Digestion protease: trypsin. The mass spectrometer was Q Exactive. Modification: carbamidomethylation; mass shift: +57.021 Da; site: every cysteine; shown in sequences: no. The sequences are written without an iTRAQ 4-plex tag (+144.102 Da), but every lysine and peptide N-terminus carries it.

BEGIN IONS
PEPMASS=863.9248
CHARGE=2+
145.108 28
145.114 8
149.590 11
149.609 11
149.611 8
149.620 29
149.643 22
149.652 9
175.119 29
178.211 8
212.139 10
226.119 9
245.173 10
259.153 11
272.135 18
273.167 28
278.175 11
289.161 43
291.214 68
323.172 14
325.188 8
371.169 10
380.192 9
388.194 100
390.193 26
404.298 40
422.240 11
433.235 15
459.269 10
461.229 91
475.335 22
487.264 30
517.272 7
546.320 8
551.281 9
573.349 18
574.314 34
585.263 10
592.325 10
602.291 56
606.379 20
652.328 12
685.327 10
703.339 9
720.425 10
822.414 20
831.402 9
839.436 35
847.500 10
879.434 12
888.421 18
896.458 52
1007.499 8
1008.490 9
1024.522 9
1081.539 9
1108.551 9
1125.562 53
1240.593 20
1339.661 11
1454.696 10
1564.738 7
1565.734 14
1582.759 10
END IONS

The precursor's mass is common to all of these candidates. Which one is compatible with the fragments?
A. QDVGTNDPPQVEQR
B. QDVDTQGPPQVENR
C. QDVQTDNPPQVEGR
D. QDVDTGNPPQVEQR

Answer: B

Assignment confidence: confident
Peak labels:
145.108 whole tag
175.119 y(1)
226.119 int PQ
245.173 a(1)
272.135 y(2)-NH3
273.167 b(1)
289.161 y(2)
323.172 int PPQ
325.188 int PQV
371.169 b(2)-NH3
380.192 int QGPP
388.194 b(2)
422.240 int PPQV
459.269 a(3)
487.264 b(3)
517.272 y(4)
551.281 int PPQVE
585.263 b(4)-NH3
602.291 b(4)
685.327 b(5)-H2O
703.339 b(5)
822.414 y(7)-NH3
831.402 b(6)
839.436 y(7)
879.434 y(8)-NH3
888.421 b(7)
896.458 y(8)
1007.499 y(9)-NH3
1024.522 y(9)
1108.551 y(10)-NH3
1125.562 y(10)
1240.593 y(11)
1339.661 y(12)
1454.696 y(13)